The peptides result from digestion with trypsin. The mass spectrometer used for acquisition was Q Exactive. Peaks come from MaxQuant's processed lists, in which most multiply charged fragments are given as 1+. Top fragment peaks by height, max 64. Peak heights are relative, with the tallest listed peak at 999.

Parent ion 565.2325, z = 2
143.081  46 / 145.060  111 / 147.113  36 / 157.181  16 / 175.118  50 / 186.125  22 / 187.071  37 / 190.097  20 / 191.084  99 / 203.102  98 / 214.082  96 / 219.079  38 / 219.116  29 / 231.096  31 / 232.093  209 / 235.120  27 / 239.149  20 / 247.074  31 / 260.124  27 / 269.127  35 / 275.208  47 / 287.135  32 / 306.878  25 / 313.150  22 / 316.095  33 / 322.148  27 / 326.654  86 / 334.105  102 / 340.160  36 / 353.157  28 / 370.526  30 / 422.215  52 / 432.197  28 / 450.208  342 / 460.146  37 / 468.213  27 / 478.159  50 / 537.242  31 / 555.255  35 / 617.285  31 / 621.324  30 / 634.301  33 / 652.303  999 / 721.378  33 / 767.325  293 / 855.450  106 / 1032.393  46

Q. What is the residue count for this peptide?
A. 12 residues.

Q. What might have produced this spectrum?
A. SGSMDPSGAHPS [almost certain]

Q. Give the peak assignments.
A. 652.303 y(7); 450.208 y(5)-H2O; 767.325 y(8); 232.093 b(3); 145.060 b(2); 334.105 internal SMD; 191.084 internal SM-CO; 203.102 y(2); 214.082 b(3)-H2O; 326.654 y(7) 2+; 478.159 b(5); 219.079 internal SM; 460.146 b(5)-H2O; 340.160 y(3); 269.127 y(6)-H2O 2+; 555.255 y(6); 316.095 internal SMD-H2O; 634.301 y(7)-H2O; 537.242 y(6)-H2O; 247.074 internal MD; 353.157 internal SGAH; 235.120 internal HP; 468.213 y(5); 322.148 y(3)-H2O; 313.150 internal PSGA

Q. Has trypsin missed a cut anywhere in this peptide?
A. Zero missed sites.